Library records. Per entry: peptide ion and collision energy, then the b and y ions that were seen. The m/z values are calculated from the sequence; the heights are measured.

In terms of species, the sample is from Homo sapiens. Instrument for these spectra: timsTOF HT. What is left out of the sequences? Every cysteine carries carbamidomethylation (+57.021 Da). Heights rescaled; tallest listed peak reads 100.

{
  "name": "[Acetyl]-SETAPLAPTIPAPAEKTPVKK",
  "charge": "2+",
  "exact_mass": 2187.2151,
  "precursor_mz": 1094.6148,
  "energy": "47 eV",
  "ms2": [[275.208, 100, "y2+"], [431.177, 55, "b4+"], [471.329, 41, "y4+"], [528.230, 49, "b5+"], [572.377, 32, "y5+"], [641.314, 52, "b6+"], [712.351, 67, "b7+"], [1165.694, 27, "y11+"]]
}

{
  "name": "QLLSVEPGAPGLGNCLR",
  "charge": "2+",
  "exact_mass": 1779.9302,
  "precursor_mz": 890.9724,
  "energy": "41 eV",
  "ms2": [[242.150, 100, "b2+"], [355.234, 67, "b3+"], [442.266, 37, "b4+"], [541.334, 54, "b5+"], [619.298, 86, "y5+"], [670.377, 97, "b6+"], [767.430, 55, "b7+"], [789.404, 62, "y7+"], [886.456, 70, "y8+"], [895.488, 91, "b9+"], [957.493, 49, "y9+"], [1014.515, 45, "y10+"], [1111.568, 93, "y11+"], [1240.610, 53, "y12+"], [1339.679, 53, "y13+"], [1426.711, 75, "y14+"]]
}

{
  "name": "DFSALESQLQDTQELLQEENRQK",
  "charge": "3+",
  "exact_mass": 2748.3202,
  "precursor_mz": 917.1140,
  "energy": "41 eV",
  "ms2": [[263.103, 67, "b2+"], [350.135, 36, "b3+"], [402.204, 40, "y6++"], [421.172, 25, "b4+"], [431.272, 32, "y3+"], [522.775, 55, "y8++"], [534.256, 29, "b5+"], [545.315, 17, "y4+"], [579.317, 58, "y9++"], [663.298, 48, "b6+"], [674.358, 68, "y5+"], [750.330, 17, "b7+"], [803.401, 67, "y6+"], [815.905, 100, "y13++"], [878.389, 31, "b8+"], [879.935, 34, "y14++"], [931.459, 28, "y7+"], [936.477, 38, "y15++"], [991.473, 24, "b9+"], [1000.506, 47, "y16++"], [1044.022, 59, "y17++"], [1108.543, 58, "y18++"], [1165.085, 14, "y19++"], [1200.604, 64, "y20++"], [1244.120, 52, "y21++"], [1414.729, 32, "y11+"]]
}

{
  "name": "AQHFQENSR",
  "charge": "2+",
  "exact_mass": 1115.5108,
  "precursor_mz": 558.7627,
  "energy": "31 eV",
  "ms2": [[337.162, 52, "b3+"], [376.194, 43, "y3+"], [484.230, 61, "b4+"], [612.289, 43, "b5+"], [633.295, 58, "y5+"], [780.363, 27, "y6+"], [917.422, 100, "y7+"]]
}

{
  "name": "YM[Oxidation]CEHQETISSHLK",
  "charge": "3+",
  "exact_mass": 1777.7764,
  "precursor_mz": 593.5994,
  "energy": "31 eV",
  "ms2": [[260.197, 22, "y2+"], [311.106, 100, "b2+"], [369.123, 48, "b5++"], [393.229, 20, "y7++"], [397.256, 51, "y3+"], [433.152, 25, "b6++"], [457.751, 46, "y8++"], [471.137, 27, "b3+"], [484.288, 31, "y4+"], [497.673, 48, "b7++"], [521.780, 51, "y9++"], [548.197, 26, "b8++"], [571.320, 17, "y5+"], [590.309, 39, "y10++"], [600.179, 17, "b4+"], [654.831, 32, "y11++"], [684.404, 36, "y6+"], [734.846, 61, "y12++"], [737.238, 16, "b5+"], [760.301, 36, "b12++"], [785.452, 34, "y7+"], [808.364, 49, "y13++"], [865.297, 14, "b6+"], [914.494, 25, "y8+"], [994.339, 11, "b7+"], [1042.553, 9, "y9+"], [1095.387, 10, "b8+"], [1179.612, 15, "y10+"], [1208.471, 10, "b9+"], [1382.535, 21, "b11+"]]
}

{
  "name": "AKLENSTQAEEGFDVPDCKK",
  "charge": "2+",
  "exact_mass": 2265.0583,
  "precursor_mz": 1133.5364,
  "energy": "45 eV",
  "ms2": [[647.318, 36, "y5+"], [746.387, 70, "y6+"], [943.484, 83, "b9+"], [1065.503, 56, "y9+"], [1072.527, 80, "b10+"], [1323.589, 100, "y11+"]]
}

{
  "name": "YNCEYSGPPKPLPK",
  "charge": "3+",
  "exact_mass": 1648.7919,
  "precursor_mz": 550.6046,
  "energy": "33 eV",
  "ms2": [[454.302, 39, "y4+"], [460.782, 100, "y9++"], [542.313, 65, "y10++"], [567.187, 33, "b4+"], [679.450, 35, "y6+"], [686.850, 55, "y12++"], [743.872, 51, "y13++"], [776.503, 62, "y7+"], [833.524, 74, "y8+"], [920.556, 33, "y9+"], [1083.620, 41, "y10+"]]
}

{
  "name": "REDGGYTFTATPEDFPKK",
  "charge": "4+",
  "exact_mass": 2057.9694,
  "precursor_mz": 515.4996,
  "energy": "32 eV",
  "ms2": [[372.261, 67, "y3+"], [458.199, 44, "b4+"], [515.221, 100, "b5+"], [519.329, 64, "y4+"], [634.356, 88, "y5+"], [763.398, 68, "y6+"], [779.332, 40, "b7+"], [860.451, 54, "y7+"], [961.499, 38, "y8+"]]
}

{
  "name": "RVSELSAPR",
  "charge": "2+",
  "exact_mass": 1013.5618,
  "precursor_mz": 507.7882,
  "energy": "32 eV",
  "ms2": [[343.209, 57, "y3+"], [430.241, 89, "y4+"], [543.325, 49, "y5+"], [672.367, 47, "y6+"], [743.405, 100, "b7+"], [759.400, 45, "y7+"], [858.468, 65, "y8+"]]
}